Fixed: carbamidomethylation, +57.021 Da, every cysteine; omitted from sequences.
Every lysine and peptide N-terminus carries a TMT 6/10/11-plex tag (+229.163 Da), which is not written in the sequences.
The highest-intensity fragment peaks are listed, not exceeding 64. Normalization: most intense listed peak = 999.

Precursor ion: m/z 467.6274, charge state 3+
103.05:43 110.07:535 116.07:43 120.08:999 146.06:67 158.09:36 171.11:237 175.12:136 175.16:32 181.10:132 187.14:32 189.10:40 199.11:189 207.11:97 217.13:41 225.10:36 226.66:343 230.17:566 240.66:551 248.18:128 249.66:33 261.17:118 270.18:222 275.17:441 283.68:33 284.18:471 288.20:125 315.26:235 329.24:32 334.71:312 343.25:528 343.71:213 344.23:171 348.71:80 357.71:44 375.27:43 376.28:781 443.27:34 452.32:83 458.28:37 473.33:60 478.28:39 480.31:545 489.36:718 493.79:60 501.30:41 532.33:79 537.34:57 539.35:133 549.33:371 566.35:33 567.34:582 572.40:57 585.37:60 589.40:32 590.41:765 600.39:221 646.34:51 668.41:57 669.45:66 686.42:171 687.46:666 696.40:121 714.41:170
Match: IHSFPTLK
Probability: 99%
Modifications: only the fixed ones | Calculated monoisotopic mass: 1399.8593 Da | Error: +0.8 ppm | Backbone bonds with an ion: 7 of 7 | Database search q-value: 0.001
Peak assignments:
imm H	110.07
imm F	120.08
int. PT-CO	171.11
int. PT-H2O	181.10
int. PT	199.11
int. HS	225.10
intact tag	230.17
b2²⁺	240.66
b3-H2O²⁺	275.17
b3²⁺	284.18
a1	315.26
b1	343.25
y4²⁺	344.23
b4-H2O²⁺	348.71
b4²⁺	357.71
y1	376.28
a2	452.32
b2	480.31
y2	489.36
a3	539.35
b3-H2O	549.33
b3	567.34
y3-H2O	572.40
y3	590.41
y4-H2O	669.45
a4	686.42
y4	687.46
b4-H2O	696.40
b4	714.41

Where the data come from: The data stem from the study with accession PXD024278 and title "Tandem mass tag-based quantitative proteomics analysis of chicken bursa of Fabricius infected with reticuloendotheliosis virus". The biological source of the sample is Gallus gallus. Bursa ground in liquid nitrogen, TCA/acetone precipitation, SDS lysis, trypsin digestion, TMT labelling and pooling, high-pH reversed-phase fractionation into 6 fractions; nanoLC (EASY-nLC 1000) Q Exactive Plus DDA. Conditions of this sample: strain: specific-pathogen-free chicken; material: bursa of Fabricius; fraction: 8. The proteins were cleaved with trypsin. Data were collected with HCD fragmentation on Q Exactive Plus.